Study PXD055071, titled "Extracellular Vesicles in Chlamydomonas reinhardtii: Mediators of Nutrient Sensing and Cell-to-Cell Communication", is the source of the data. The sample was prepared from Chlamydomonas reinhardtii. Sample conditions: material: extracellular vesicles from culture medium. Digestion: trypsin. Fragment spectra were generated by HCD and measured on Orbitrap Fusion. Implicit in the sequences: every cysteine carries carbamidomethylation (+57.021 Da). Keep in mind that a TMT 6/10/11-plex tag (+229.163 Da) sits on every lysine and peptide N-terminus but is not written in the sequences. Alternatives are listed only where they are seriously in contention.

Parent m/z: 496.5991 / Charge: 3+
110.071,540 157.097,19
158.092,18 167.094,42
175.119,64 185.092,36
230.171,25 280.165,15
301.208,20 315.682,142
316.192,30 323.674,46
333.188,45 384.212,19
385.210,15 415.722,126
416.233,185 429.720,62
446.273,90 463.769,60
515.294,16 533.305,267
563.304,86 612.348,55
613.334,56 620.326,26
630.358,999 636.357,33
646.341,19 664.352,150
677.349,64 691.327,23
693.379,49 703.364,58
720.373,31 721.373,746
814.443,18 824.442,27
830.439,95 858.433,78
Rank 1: ADFTGHPSISAR
Estimated confidence: very strong, 99%
Modified residues: only the fixed ones; Elemental formula: C62[13C]4H103N18[15N]O20; Precursor error: +1.6 ppm; Bonds covered: 10 of 11; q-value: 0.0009; Protein match: Uncharacterized protein (CHLRE_11g475150v5, A8JFQ9); Organism: Chlamydomonas reinhardtii; Observed mass: 1486.775 Da; Order taken from the database: S10-A11
Peak annotations: 110.071 H immonium, 157.097 internal PS-CO, 158.092 y1-NH3, 175.119 y1, 185.092 internal PS, 230.171 whole tag, 301.208 b1, 315.682 y6++, 333.188 y3, 384.212 y7++, 385.210 internal PSIS, 416.233 b2, 429.720 b6++, 446.273 y4, 515.294 y5-H2O, 533.305 y5, 563.304 b3, 612.348 y6-H2O, 613.334 y6-NH3, 630.358 y6, 636.357 a4, 646.341 b4-H2O, 664.352 b4, 693.379 a5, 703.364 b5-H2O, 721.373 b5, 824.442 y8, 830.439 a6, 858.433 b6